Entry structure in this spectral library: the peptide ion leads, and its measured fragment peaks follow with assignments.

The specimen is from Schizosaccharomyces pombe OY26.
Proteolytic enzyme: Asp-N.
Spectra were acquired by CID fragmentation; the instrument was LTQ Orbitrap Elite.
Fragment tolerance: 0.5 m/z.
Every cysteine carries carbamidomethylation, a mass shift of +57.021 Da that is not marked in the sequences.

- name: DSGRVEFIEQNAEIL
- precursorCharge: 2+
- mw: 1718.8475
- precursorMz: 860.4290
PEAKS
425.04 [99]
443.16 [64]
515.15 [64] = b5
554.18 [70]
555.12 [62]
556.25 [94]
572.09 [111]
624.23 [64]
638.58 [95]
644.21 [330] = b6
645.27 [95] = b6 M+1
655.85 [65]
657.05 [73]
665.26 [237]
667.19 [89]
668.27 [67]
673.75 [225] = b12++
674.64 [251]
680.89 [65]
682.09 [94]
685.27 [179]
686.24 [71]
687.24 [106] = y6
715.88 [141]
721.07 [140]
722.37 [93]
724.88 [145]
729.59 [397]
730.58 [364]
737.93 [80]
738.59 [919] = b13++
739.47 [137]
753.24 [69]
757.17 [74]
763.58 [76]
768.66 [72]
772.34 [104]
773.11 [66]
777.21 [59]
779.02 [148]
780.81 [129]
781.77 [138]
784.96 [163]
786.34 [641]
790.33 [60]
791.26 [290] = b7
792.32 [107] = b7 M+1
793.37 [62]
794.47 [67]
795.10 [999] = b14++
795.98 [196]
798.42 [58]
809.51 [60]
811.15 [105]
815.21 [79]
816.37 [284] = y7
817.30 [149] = y7 M+1
819.64 [59]
829.01 [83]
831.00 [92]
886.75 [65]
894.83 [63]
901.04 [97]
904.36 [971] = b8
905.36 [468] = b8 M+1
906.43 [134]
920.40 [57]
929.42 [59] = y8
937.56 [58]
949.68 [59]
952.81 [96]
955.41 [84]
961.23 [68]
962.24 [72]
968.99 [63]
972.36 [58]
973.20 [78]
998.60 [95]
1008.18 [80]
1009.76 [103]
1010.47 [137]
1015.47 [78] = b9-H2O
1033.36 [462] = b9
1034.46 [203] = b9 M+1
1035.44 [86]
1053.80 [466]
1076.49 [117] = y9
1127.36 [680]
1146.48 [58]
1161.45 [194] = b10
1162.48 [137] = b10 M+1
1176.66 [200]
1177.67 [58]
1275.47 [84] = b11
1276.52 [83] = b11 M+1
1346.62 [119] = b12
1347.70 [80] = b12 M+1
1475.57 [270] = b13
1476.58 [222] = b13 M+1
1477.60 [63]
//
Estimated probability: 99%